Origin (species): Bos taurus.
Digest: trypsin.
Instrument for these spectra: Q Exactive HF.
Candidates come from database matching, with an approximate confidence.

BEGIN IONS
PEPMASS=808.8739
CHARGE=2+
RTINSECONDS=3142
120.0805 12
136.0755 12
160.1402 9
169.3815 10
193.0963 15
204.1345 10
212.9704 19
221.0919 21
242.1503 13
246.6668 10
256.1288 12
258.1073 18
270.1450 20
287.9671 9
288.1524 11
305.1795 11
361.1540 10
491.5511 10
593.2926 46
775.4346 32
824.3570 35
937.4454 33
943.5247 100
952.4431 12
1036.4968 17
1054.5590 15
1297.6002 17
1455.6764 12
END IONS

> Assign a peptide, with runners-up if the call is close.
GYVSC[Propionamide]VLGC[Propionamide]PYEGK
Assignment confidence: 0.99
Other contenders: none found

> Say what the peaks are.
136.08 Y immonium
193.10 a2
204.13 y2
221.09 b2
361.15 int VSC[Propionamide]
593.29 y5
824.36 y7
937.45 y8
1297.60 y11

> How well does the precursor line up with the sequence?
Theoretical m/z 808.8760; mass error -2.6 ppm.

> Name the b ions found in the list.
b2.

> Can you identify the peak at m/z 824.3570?
At m/z 824.3570 the ion is y7, which denotes the last 7 residues (GCPYEGK), charge 1+.